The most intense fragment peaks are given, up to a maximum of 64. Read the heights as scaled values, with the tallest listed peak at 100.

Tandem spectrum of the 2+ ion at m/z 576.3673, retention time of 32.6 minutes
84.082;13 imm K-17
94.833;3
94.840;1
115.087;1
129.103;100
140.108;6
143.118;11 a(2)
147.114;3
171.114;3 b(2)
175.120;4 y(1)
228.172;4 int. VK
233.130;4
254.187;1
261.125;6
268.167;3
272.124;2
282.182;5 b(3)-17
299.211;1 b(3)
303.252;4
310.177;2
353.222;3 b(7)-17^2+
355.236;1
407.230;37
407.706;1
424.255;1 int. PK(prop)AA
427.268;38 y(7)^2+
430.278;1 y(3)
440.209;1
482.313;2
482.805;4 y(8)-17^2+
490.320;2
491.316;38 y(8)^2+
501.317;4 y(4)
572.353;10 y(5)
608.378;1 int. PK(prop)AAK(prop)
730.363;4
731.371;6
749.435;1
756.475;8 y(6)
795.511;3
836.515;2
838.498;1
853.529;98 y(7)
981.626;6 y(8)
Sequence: AVKPK(prop)AAK(prop)AR
Match confidence: very likely, 90%
Calculated monoisotopic mass: 1150.7186 Da | Backbone bonds with an ion: 7 of 9 | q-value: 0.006 | Species: Homo sapiens | Precursor neutral mass: 1150.720 Da

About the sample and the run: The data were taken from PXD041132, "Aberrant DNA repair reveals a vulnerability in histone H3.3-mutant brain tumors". Source organism: Homo sapiens. The sample was digested using trypsin. Fragmentation by HCD; spectra measured on Q Exactive HF.